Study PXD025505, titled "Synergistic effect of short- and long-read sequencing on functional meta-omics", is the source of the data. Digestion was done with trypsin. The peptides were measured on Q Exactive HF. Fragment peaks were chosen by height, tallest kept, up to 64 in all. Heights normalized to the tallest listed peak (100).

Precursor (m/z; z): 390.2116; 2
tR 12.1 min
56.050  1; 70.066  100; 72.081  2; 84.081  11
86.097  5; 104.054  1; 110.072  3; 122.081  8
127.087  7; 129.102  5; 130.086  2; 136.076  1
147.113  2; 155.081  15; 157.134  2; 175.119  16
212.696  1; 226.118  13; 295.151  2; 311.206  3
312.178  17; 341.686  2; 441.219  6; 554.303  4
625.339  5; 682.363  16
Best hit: PGALEHR
Probability: 99%
Error: +0.1 ppm
Explained intensity: 84%
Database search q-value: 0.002
Observed mass: 778.409 Da
Order not shown by the fragments: none
Explained peaks: {"70.066": "imm P", "86.097": "imm L/I", "110.072": "imm H", "127.087": "a2+", "155.081": "b2+", "175.119": "y1+", "226.118": "b3+", "295.151": "y2-NH3+", "312.178": "y2+", "341.686": "y6++", "441.219": "y3+", "554.303": "y4+", "625.339": "y5+", "682.363": "y6+"}